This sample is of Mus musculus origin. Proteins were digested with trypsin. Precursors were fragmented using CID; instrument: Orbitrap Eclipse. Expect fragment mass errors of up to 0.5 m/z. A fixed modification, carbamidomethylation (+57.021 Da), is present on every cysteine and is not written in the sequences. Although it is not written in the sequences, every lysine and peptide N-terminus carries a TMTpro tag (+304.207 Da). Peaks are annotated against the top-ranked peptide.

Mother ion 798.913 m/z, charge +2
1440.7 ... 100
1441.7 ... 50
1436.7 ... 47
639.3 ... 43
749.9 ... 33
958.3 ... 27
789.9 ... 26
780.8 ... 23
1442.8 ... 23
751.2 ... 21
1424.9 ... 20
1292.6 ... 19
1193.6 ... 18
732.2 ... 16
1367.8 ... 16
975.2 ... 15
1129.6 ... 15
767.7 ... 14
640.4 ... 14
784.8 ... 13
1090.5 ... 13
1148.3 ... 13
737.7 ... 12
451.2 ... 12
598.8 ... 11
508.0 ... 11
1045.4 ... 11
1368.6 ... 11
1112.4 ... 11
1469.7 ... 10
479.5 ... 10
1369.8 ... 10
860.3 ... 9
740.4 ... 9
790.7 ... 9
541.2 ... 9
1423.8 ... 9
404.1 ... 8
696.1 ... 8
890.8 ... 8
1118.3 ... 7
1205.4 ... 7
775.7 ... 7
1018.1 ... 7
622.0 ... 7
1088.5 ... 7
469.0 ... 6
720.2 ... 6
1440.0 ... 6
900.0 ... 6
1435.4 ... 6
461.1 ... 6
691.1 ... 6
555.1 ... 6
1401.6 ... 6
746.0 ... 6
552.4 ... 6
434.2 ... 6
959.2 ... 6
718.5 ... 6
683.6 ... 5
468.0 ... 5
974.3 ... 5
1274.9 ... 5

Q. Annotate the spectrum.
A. 451.2 is y1 | 552.4 is y2 | 639.3 is y3 | 1205.4 is y8 | 958.3 is b6 | 1045.4 is b7 | 434.2 is y1-NH3 | 461.1 is b2-H2O | 789.9 is p-H2O++ | 640.4 is y3 iso1 | 959.2 is b6 iso1

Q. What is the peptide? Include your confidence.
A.
- SSCFGDSTK	secure

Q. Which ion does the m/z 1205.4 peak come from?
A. For m/z 1205.4, the assignment is y8: the last 8 residues (SCFGDSTK), charge 1+.

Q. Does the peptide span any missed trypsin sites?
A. None present.

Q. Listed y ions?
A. y1, y2, y3 and y8.

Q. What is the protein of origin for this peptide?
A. Selenium-binding protein 2 (Selenbp2, Q63836), residues 81 to 89; number of other genes with the same peptide: 1.